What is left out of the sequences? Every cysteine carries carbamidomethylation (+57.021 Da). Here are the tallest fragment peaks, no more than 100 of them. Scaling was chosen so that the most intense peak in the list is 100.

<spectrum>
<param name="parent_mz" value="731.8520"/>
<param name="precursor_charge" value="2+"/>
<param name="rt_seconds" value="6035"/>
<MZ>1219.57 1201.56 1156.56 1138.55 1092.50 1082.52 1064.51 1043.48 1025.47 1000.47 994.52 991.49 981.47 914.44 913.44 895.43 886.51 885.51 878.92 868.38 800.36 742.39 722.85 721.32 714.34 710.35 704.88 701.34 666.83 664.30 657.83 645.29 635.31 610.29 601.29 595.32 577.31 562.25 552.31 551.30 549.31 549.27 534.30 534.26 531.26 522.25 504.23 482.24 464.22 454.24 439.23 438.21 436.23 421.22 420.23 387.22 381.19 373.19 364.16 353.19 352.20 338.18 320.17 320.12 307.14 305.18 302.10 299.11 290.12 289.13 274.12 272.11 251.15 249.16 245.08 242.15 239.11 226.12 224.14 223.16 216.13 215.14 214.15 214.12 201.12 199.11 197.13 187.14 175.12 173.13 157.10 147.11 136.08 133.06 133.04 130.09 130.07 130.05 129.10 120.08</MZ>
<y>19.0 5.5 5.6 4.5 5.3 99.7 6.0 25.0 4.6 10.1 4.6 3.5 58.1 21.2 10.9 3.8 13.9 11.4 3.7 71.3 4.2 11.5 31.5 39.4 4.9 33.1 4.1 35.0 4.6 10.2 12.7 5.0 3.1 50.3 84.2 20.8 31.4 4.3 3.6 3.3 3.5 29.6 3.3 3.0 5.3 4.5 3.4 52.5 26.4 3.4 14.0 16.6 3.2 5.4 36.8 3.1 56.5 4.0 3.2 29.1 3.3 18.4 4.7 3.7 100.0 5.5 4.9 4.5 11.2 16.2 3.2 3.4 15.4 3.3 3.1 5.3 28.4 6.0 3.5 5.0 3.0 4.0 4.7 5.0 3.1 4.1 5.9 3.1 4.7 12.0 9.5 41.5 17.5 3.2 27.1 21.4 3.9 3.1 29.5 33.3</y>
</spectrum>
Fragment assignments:
| m/z | ion |
|---|---|
| 147.11 | y1 +K |
| 307.14 | y2 +C |
| 420.23 | y3 +L |
| 549.27 | y4 +E |
| 664.30 | y5 +D |
| 721.32 | y6 +G |
| 868.38 | y7 +F |
| 981.47 | y8 +L |
| 1082.52 | y9 +T |
| 1219.57 | y10 +H |
| 610.29 | y10++ |
| 666.83 | y11++ +L |
| 381.19 | b3 +[+43.0058]-SLH |
| 482.24 | b4 +T |
| 595.32 | b5 +L |
| 742.39 | b6 +F |
| 914.44 | b8 +GD |
| 1043.48 | b9 +E |
| 522.25 | b9++ |
| 1156.56 | b10 +L |
| 129.10 | y1-H2O |
| 130.09 | y1-NH3 |
| 289.13 | y2-H2O |
| 290.12 | y2-NH3 |
| 531.26 | y4-H2O |
| 1064.51 | y9-H2O |
| 1201.56 | y10-H2O |
| 601.29 | y10-H2O++ |
| 657.83 | y11-H2O++ |
| 226.12 | b2-H2O |
| 464.22 | b4-H2O |
| 577.31 | b5-H2O |
| 1025.47 | b9-H2O |
| 1138.55 | b10-H2O |
| 216.13 | a2 |
| 353.19 | a3 |
| 454.24 | a4 |
| 722.85 | prec-H2O++ |
| 187.14 | int TL-CO |
| 197.13 | int TL-H2O |
| 215.14 | int TL |
| 223.16 | int LH-CO |
| 239.11 | int HT |
| 245.08 | int DE |
| 251.15 | int LH |
| 274.12 | int LC |
| 302.10 | int GDE |
| 320.12 | int FGD |
| 352.20 | int LHT |
| 120.08 | immonium F |
| 133.04 | immonium C(cam) |
Possible peptides:
  [+43.0058]-SLHTLFGDELCK [0.90]
Chemical formula: C63H99N17O21S | Share of listed intensity explained: 78% | Source protein: Albumin (ALB, P02769) | Organism: Bos taurus | Order not shown by the fragments: none

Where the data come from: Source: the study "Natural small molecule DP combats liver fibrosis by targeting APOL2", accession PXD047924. The biological material was derived from Homo sapiens. The sample: strain: LX-2; material: hepatic stellate cells (live-cell labeling); comparison: 10 µM DP-PT probe versus no-probe control. The sample was digested using trypsin. Acquired on Q Exactive with HCD.